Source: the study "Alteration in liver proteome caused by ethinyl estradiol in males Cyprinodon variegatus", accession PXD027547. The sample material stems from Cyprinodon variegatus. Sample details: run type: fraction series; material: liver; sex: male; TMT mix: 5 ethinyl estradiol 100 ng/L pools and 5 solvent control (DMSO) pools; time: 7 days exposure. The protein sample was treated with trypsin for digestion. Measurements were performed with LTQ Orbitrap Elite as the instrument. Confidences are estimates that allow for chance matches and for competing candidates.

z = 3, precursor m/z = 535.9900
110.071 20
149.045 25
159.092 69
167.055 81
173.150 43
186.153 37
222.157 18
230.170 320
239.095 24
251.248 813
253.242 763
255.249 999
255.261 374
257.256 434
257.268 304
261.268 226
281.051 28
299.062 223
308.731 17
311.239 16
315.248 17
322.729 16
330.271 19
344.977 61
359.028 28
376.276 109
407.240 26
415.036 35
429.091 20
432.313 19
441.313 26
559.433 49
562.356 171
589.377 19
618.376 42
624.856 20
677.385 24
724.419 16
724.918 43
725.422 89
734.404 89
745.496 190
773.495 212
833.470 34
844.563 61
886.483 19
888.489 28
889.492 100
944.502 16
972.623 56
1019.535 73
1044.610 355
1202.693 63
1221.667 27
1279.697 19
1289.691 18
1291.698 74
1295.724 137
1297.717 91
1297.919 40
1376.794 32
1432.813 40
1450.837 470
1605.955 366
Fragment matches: 159.092 = imm W, 230.170 = tag ion, 322.729 = b2(2+), 376.276 = y1, 559.433 = a1, 562.356 = y2, 677.385 = y3, 734.404 = y4, 745.496 = a3, 773.495 = b3, 833.470 = y5, 944.502 = y6-H2O, 1019.535 = y7, 1044.610 = b6, 1605.955 = parent
Peptide call: (tmt)-K(tmt)GEVGDWK(tmt)
Match probability: 0.99
Elemental formula: C65[13C]12H123N14[15N]3O19 | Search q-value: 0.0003 | Protein match: Sulfotransferase (A0A3Q2E8V0) | Residues: 272-279 | Organism: Cyprinodon variegatus | Measured neutral mass: 1604.948 Da | Residues the ladder does not order: none